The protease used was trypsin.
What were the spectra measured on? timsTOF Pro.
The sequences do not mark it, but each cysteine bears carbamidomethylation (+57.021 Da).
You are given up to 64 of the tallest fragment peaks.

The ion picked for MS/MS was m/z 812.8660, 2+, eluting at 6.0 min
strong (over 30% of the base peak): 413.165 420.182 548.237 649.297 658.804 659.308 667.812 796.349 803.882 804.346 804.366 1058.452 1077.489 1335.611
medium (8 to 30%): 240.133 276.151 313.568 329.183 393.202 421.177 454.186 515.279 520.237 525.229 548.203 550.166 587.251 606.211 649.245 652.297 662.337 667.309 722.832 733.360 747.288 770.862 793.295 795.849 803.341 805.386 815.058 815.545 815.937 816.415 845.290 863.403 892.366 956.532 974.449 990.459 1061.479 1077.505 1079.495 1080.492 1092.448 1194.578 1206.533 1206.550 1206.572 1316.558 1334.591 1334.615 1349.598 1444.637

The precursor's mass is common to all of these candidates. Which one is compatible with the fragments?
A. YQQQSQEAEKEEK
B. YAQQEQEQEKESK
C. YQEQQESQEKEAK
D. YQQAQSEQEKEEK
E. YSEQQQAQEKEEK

Choice A (YQQQSQEAEKEEK). Matches among the b and y ions: 11 for A, 0 for B, 2 for C, 6 for D and 4 for E.

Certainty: almost certain, 99%
Marked peaks:
ion	m/z
prec-NH3++	804.366
b4	548.237
b3	420.182
y11-NH3++ isotope	659.308
y11-NH3++	658.804
y11++	667.309
y4-H2O	515.279
y12-NH3++	722.832
b7	892.366
y9	1077.505
y11-NH3	1316.558
y8	990.459
y2	276.151
b9	1092.448
y6	733.360
b11	1349.598
y12-NH3	1444.637
y5	662.337